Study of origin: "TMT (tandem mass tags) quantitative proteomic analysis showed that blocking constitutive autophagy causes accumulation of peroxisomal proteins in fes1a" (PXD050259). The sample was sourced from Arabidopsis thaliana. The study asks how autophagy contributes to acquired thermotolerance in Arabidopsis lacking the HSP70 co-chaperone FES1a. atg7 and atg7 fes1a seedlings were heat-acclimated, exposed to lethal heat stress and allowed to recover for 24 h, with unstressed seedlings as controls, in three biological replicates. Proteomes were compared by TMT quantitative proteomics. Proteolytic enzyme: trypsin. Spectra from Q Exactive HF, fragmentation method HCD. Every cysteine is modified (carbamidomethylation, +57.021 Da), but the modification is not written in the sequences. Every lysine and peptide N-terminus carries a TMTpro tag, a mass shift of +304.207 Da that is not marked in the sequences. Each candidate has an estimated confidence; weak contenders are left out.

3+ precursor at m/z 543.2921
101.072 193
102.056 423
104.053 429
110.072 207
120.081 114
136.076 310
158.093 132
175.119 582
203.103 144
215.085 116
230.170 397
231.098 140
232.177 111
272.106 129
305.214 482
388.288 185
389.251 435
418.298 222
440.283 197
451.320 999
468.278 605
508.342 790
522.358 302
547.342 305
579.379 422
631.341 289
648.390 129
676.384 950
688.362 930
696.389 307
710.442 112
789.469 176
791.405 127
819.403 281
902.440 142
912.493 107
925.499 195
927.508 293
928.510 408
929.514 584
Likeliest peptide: YYGMTEAGK [very high]
PTMs: only the fixed ones
Calculated mass: 1626.8573 Da
Matched intensity: 50%
Cleavages seen: 7 of 8
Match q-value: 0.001
Protein: Probable cinnamyl alcohol dehydrogenase 9 (CAD9, P42734)
Residues: 177-185
Protein's organism: Arabidopsis thaliana
Precursor neutral mass: 1626.854 Da
Order not fixed by the main ion series: T5-E6
Fragment matches: 102.056 is immonium E, 104.053 is immonium M, 136.076 is immonium Y, 203.103 is internal TE-CO, 231.098 is internal TE, 305.214 is cleaved tag, 440.283 is a1, 451.320 is y1, 468.278 is b1, 508.342 is y2, 579.379 is y3, 631.341 is b2, 688.362 is b3, 791.405 is a4, 819.403 is b4, 902.440 is b5-H2O